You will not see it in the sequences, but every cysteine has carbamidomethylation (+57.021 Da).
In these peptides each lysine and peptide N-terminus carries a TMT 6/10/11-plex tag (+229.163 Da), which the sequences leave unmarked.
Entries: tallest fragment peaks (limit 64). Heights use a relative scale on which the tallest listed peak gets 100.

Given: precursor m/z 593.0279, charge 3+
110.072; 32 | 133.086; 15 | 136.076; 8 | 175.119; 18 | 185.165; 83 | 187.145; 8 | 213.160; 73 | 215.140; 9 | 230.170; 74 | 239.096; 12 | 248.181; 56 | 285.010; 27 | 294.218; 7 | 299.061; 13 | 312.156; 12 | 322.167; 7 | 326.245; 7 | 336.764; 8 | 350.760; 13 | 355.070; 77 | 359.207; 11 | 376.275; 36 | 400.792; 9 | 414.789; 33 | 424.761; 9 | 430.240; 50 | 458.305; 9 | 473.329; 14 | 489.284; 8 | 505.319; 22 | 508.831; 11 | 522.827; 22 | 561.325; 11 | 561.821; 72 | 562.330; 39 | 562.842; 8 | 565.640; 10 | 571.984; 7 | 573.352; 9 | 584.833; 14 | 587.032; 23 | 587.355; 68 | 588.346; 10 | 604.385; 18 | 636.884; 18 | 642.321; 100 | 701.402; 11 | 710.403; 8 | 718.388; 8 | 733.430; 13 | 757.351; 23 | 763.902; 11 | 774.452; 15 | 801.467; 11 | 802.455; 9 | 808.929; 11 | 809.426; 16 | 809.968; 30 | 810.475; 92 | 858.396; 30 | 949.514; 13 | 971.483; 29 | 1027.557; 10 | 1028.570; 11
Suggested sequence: KLQSEEVEK
Est. probability: 99%
Molecular formula: C70[13C]12H140N15[15N]3O24
Error: +1.0 ppm
Bonds covered: 8 of 8
Species: Mus musculus
Residues whose order the peaks leave open: none
Ion assignments: y1 376.275 | y2 505.319 | y3 604.385 | y4 733.430 | y6 949.514 | b1^2+ 294.218 | b2^2+ 350.760 | b3^2+ 414.789 | b4^2+ 458.305 | b5^2+ 522.827 | b6^2+ 587.355 | b7^2+ 636.884 | b8^2+ 701.402 | cleaved tag 230.170

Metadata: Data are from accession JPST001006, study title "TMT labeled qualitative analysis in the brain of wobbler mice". The sample was taken from Mus musculus. Sample details: material: brain; tmt mix: wobbler and wild type; fraction: 12. The peptides result from digestion with trypsin. The peptides were measured on Q Exactive.